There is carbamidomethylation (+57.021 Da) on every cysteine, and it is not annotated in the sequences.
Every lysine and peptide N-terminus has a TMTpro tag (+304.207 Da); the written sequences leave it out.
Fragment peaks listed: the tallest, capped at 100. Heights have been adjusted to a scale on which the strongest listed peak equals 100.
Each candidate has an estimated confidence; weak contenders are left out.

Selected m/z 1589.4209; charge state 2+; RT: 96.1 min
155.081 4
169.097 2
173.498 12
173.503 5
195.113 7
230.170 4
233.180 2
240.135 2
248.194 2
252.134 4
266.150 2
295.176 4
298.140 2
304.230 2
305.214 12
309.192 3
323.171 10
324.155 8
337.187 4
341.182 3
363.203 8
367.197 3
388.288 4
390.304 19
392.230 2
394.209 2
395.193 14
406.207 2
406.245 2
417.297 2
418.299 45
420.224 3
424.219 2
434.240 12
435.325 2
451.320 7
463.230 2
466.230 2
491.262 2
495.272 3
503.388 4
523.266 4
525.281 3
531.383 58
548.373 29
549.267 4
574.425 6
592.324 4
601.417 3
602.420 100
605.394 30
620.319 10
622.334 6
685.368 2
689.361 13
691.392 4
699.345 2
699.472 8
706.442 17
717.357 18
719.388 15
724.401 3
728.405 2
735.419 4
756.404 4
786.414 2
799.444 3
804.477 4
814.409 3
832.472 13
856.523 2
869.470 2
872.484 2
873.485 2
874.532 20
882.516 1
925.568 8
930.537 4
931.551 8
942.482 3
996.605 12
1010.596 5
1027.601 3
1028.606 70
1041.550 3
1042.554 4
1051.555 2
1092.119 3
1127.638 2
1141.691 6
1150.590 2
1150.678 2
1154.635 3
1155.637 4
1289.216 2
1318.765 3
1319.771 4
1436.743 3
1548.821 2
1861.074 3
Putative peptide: LLAPPEAPGPAPPPAAWVIPGPATGPK
Certainty: secure, 99%
Mods: only the fixed ones
Chemical formula: C139[13C]14H239N31[15N]4O37
Calculated monoisotopic mass: 3176.8247 Da
Mass error: +0.8 ppm
Matched intensity: 74%
Bond coverage: 16 of 26
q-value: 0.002
Protein: Calmodulin regulated spectrin-associated protein family, member 3 (Camsap3, A0A8I6AHT4)
Location: 754-780
Species: Rattus norvegicus
Fragment annotation: 451.320 (y_1), 548.373 (y_2), 605.394 (y_3), 706.442 (y_4), 874.532 (y_6), 931.551 (y_7), 1028.606 (y_8), 1141.691 (y_9), 930.537 (y_16^2), 418.299 (b_1), 531.383 (b_2), 602.420 (b_3), 699.472 (b_4), 925.568 (b_6), 996.605 (b_7), 1150.678 (b_9), 1318.765 (b_11), 856.523 (y_6-H2O), 1010.596 (y_8-H2O), 390.304 (a_1), 503.388 (a_2), 574.425 (a_3), 155.081 (internal PG), 169.097 (internal AP), 195.113 (internal PP), 240.135 (internal PAA), 252.134 (internal PGP), 266.150 (internal APP), 298.140 (internal PEA), 323.171 (internal APGP), 324.155 (internal PPE), 337.187 (internal PPAA), 363.203 (internal PAPP), 395.193 (internal APPE), 420.224 (internal PGPAP), 424.219 (internal PGPAT), 434.240 (internal PPPAA), 523.266 (internal PPAAW), 525.281 (internal PAAWV), 549.267 (internal PPEAPG), 620.319 (internal PPPAAW), 622.334 (internal PPAAWV), 305.214 (cleaved tag), 1319.771 (b_11 M+1)

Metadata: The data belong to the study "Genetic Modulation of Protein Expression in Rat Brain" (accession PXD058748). The sample was obtained from Rattus norvegicus. Conditions of this sample: material: whole brain. The proteins were cleaved with trypsin. Spectra from Orbitrap Fusion, fragmentation method HCD.